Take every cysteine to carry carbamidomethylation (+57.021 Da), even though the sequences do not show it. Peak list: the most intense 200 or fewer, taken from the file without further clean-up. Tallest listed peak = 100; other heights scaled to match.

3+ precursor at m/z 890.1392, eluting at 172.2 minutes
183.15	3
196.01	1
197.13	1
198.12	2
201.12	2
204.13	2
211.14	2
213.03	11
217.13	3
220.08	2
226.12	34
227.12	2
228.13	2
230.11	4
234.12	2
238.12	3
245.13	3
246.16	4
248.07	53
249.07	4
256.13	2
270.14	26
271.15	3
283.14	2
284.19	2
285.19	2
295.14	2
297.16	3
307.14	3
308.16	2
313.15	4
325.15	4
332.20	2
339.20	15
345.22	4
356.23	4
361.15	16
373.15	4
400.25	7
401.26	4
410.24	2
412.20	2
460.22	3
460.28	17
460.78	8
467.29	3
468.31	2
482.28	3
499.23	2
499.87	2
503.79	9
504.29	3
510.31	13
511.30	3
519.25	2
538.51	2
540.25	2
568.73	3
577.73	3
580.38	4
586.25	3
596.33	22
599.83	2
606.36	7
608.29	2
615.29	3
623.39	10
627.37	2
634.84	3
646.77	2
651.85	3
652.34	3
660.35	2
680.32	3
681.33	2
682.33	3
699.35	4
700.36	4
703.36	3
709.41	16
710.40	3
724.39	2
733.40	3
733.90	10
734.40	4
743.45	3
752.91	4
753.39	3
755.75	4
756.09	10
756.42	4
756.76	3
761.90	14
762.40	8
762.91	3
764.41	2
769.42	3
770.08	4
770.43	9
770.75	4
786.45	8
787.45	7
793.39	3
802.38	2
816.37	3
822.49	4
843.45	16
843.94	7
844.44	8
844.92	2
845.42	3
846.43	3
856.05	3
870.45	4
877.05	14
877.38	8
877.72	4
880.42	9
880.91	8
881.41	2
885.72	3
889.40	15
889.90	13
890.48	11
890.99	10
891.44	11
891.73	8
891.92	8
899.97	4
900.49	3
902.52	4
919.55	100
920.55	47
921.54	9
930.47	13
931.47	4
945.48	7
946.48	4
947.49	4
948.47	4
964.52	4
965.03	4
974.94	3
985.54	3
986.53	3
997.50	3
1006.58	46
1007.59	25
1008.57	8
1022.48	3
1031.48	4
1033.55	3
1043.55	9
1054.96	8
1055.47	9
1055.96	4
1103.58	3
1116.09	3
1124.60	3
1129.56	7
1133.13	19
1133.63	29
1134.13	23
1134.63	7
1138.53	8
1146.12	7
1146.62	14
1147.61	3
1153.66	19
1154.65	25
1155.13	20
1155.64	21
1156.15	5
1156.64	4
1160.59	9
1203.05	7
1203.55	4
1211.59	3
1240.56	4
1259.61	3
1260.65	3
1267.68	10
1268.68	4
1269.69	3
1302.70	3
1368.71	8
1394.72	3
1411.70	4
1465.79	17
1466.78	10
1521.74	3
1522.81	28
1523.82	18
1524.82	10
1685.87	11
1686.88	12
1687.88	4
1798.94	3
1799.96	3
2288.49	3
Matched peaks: 246.16 y2 +AR, 345.22 y3 +V, 482.28 y4 +H, 596.33 y5 +N, 709.41 y6 +I, 822.49 y7 +I, 919.55 y8 +P, 460.28 y8(2+), 1006.58 y9 +S, 503.79 y9(2+), 1153.66 y10 +F, 1267.68 y11 +N, 1465.79 y13 +PT, 733.40 y13(2+), 1522.81 y14 +G, 761.90 y14(2+), 1685.87 y15 +Y, 843.45 y15(2+), 1798.94 y16 +L, 899.97 y16(2+), 985.54 y17(2+) +K[Carbamyl], 1154.65 y20(2+) +PQI, 248.07 b2 +SC, 361.15 b3 +L, 699.35 b6 +PQI, 870.45 b7 +K[Carbamyl], 902.52 y8-NH3, 724.39 y13-H2O(2+), 752.91 y14-H2O(2+), 753.39 y14-NH3(2+), 1146.12 y20-NH3(2+), 681.33 b6-H2O, 682.33 b6-NH3, 1129.56 b9-NH3, 220.08 a2, 183.15 internal LP-CO, 198.12 internal PQ-CO, 211.14 internal LP, 226.12 internal PQ, 228.13 internal IN, 238.12 internal GPT-H2O, 256.13 internal GPT, 285.19 internal IK[Carbamyl], 295.14 internal PTN-H2O, 313.15 internal PTN, 339.20 internal LPQ, 460.22 internal PTNF, 499.23 internal CLPQ, 510.31 internal PQIK[Carbamyl], 623.39 internal PQIK[Carbamyl]L, 786.45 internal PQIK[Carbamyl]LY, 227.12 internal PQ+i, 249.07 b2+i, 460.78 y8(2+)+i, 504.29 y9(2+)+i, 762.40 y14(2+)+i, 762.91 y14(2+)+2i, 787.45 internal PQIK[Carbamyl]LY+i, 920.55 y8+i, 921.54 y8+2i, 1007.59 y9+i, 1146.62 y20-NH3(2+)+i, 1268.68 y11+i, 1269.69 y11+2i, 1523.82 y14+i, 1524.82 y14+2i, 1686.88 y15+i, 1687.88 y15+2i, 1799.96 y16+i
First choice: SCLPQIK[Carbamyl]LYGPTNFSPIINHVAR - good or [Carbamyl]-SCLPQIKLYGPTNFSPIINHVAR - speculative
Localization is not certain.
Modified residues: carbamylation on K7 | Monoisotopic mass: 2667.3955 Da | Error: +0.1 ppm | Protein's organism: Homo sapiens | Order taken from the database: S1-C2, P4-I6, P11-T12, A22-R23

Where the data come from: Sample from Homo sapiens. The digest was prepared with trypsin. The technique used to fragment the peptides was HCD.